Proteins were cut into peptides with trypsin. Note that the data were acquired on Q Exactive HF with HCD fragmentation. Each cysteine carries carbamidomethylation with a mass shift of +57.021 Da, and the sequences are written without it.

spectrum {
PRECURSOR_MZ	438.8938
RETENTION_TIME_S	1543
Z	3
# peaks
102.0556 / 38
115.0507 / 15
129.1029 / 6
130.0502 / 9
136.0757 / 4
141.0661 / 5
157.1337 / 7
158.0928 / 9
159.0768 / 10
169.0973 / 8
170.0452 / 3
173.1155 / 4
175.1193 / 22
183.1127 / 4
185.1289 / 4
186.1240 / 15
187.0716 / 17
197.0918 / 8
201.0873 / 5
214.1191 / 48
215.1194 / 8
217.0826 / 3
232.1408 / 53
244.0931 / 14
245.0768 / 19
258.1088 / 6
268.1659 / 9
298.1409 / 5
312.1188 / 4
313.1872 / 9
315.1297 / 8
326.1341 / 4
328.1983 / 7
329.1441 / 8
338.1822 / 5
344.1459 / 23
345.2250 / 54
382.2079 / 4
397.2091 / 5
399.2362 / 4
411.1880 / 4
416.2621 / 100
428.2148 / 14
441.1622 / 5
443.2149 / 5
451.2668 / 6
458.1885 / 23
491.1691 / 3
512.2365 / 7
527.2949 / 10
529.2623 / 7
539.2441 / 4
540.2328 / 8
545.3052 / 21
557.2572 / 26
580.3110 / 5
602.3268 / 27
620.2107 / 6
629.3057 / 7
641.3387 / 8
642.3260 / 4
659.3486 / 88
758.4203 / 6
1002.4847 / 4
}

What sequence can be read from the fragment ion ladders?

Precursor neutral mass is 1313.660 Da (m/z 438.8938, charge state 3+).

Reading from the C-terminal end, the y series starts at water plus a proton (19.018):
y1 175.1193: +156.1015 = R
y2 232.1408: +57.0215 = G
y3 345.2250: +113.0842 = L/I
y4 416.2621: +71.0371 = A
y5 545.3052: +129.0431 = E
y6 602.3268: +57.0216 = G
y7 659.3486: +57.0218 = G
y8 758.4203: +99.0717 = V
y10 1002.4847: +244.0644 = tentatively D + E, order unknown
From the last y ion to the whole peptide (MH+): 312.18 = residues not identified by this step

b series, read from the N-terminus, starting from a proton (1.007):
b2 214.1191: +213.1118 = tentatively G + R, or N + V, order unknown
b3 313.1872: +99.0681 = V
b4 428.2148: +115.0276 = D
b5 557.2572: +129.0424 = E

Putting the steps together: <gap 213.1118>VDEVGGEALGR. This is not a full sequence. Read L as L or I.

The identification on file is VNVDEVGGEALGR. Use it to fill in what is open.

213.1118: VN, 213.111 by calculation
Peptide mass: 1313.658 Da (calculated).

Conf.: 0.99
Marked peaks: imm(E) at 102.0556, internal-GG at 115.0507, internal-AL-CO at 157.1337, y1-NH3 at 158.0928, internal-GE-CO at 159.0768, y3++ at 173.1155, y1 at 175.1193, internal-AL at 185.1289, a2 at 186.1240, internal-GE at 187.0716, b2-NH3 at 197.0918, internal-EA at 201.0873, b2 at 214.1191, internal-DE-CO at 217.0826, y2 at 232.1408, internal-GGE at 244.0931, internal-DE at 245.0768, internal-GEA at 258.1088, b3 at 313.1872, internal-GGEA at 315.1297, internal-VDE-H2O at 326.1341, y3-NH3 at 328.1983, internal-NVD at 329.1441, internal-VDE at 344.1459, y3 at 345.2250, y4-NH3 at 399.2362, b4-NH3 at 411.1880, y4 at 416.2621, b4 at 428.2148, internal-VDEV at 443.2149, internal-NVDE at 458.1885, y5-H2O at 527.2949, a5 at 529.2623, b5-H2O at 539.2441, b5-NH3 at 540.2328, y5 at 545.3052, b5 at 557.2572, y6 at 602.3268, y7-H2O at 641.3387, y7-NH3 at 642.3260, y7 at 659.3486, y8 at 758.4203, y10 at 1002.4847